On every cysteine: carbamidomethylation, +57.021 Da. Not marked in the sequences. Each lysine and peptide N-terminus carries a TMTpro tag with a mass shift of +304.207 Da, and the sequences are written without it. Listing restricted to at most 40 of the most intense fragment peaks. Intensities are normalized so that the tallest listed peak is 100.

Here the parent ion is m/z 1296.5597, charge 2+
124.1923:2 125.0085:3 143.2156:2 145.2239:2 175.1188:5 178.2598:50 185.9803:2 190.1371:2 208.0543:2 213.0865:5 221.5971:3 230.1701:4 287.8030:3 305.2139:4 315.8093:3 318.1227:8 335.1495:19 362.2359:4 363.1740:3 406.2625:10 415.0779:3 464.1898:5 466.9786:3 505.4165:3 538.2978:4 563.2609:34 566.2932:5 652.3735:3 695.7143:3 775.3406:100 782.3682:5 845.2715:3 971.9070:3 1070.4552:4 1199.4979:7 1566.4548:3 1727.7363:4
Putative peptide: TCSECQELFWGDPDVECR
Posterior probability: 99%
Formula: C102[13C]7H163N27[15N]2O38S3
Monoisotopic mass: 2591.1052 Da
Mass error: -0.1 ppm
Intensity explained: 66%
Bonds covered: 10 of 17
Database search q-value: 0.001
Matched peaks: y6 = 775.3406, y4 = 563.2609, y2 = 335.1495, b1 = 406.2625, y2-NH3 = 318.1227, b7 = 1199.4979, y1 = 175.1188, y3 = 464.1898, b4 = 782.3682, internal DP = 213.0865, b2 = 566.2932, b6 = 1070.4552, whole tag = 305.2139, a2 = 538.2978

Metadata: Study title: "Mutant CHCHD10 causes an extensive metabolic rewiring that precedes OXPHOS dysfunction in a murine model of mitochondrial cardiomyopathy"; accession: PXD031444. Species: Mus musculus. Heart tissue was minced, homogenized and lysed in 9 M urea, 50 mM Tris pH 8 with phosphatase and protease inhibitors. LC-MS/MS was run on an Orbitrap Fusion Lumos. Sample details: material: heart. The protease used was trypsin. Run on Orbitrap Fusion Lumos, fragmented with HCD.